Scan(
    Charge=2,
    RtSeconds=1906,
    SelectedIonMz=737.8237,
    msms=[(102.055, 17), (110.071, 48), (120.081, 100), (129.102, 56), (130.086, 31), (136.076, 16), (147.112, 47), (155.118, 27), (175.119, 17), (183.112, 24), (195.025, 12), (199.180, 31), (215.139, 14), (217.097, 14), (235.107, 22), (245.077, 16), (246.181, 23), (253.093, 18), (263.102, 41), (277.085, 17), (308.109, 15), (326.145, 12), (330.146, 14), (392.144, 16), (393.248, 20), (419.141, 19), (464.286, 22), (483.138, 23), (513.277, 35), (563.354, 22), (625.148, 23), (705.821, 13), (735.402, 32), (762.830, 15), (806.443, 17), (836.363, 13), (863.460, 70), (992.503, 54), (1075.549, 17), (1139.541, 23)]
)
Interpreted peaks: F immonium at 120.081, y9+ at 863.460, y1-H2O+ at 129.102, y10+ at 992.503, y1+ at 147.112, y7+ at 735.402, y1-NH3+ at 130.086, y11+ at 1139.541, b3+ at 483.138, y2+ at 246.181, y4+ at 464.286, y5+ at 563.354, y3+ at 393.248, b3-CH4SO+ at 419.141, E immonium at 102.055, y8+ at 806.443, internal M(ox)E at 277.085, a2+ at 308.109, precursor-CH4SO++ at 705.821, a1+ at 195.025
Proposed peptides:
1. C(cys)LM(ox)EGAGDVAFVK 85%
2. another sequence or form 15%
Mods: cysteinylation on C1 and oxidation on M3; Formula: C61H99N15O21S3; Calculated mass: 1473.6302 Da; Bond coverage: 10 of 12; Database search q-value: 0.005; Protein: Serotransferrin (TF, Q29443); Residues: 217-229; Residues whose order the peaks leave open: C1-L2, G7-D8

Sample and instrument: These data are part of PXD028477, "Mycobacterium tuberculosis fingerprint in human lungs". The study covers Homo sapiens and Mycobacterium tuberculosis H37Rv. Experimental condition: material: exhaled breath condensate; extract: total protein, trypsin digest. The sample was digested using trypsin. The mass spectrometer was Q Exactive HF-X.